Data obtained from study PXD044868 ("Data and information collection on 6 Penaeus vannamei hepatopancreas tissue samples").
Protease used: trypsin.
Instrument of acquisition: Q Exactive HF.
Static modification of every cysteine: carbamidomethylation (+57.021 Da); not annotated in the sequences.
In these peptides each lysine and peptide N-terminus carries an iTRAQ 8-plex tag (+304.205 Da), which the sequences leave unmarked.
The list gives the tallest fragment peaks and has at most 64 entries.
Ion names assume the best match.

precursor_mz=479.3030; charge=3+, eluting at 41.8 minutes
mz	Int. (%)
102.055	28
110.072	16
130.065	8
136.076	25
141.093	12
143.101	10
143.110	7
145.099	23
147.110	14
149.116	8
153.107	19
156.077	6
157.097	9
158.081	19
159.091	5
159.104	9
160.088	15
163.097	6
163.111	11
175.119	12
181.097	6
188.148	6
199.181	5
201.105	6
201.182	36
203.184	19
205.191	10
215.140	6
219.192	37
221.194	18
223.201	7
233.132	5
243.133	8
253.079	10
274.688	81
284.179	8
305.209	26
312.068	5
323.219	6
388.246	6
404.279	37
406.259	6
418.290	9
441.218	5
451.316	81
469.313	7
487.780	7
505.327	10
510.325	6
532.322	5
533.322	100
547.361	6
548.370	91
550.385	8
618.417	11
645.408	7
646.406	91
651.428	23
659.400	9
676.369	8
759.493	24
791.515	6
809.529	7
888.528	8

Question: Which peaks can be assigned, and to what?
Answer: 451.32 y(1); 548.37 y(2); 274.69 y(2)²⁺; 404.28 b(1); 533.32 b(2); 646.41 b(3); 759.49 b(4); 888.53 b(5); 659.40 y(3)-H2O; 505.33 a(2); 215.14 int. EL-CO; 243.13 int. EL; 102.06 E immonium; 305.21 cleaved tag

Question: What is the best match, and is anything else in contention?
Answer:
  VELLEPK	secure

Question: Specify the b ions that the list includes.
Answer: b1, b2, b3, b4 and b5.

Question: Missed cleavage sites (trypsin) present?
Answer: Count: 0.

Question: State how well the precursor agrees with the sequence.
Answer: Error -2.5 ppm vs. calculated m/z 479.3042.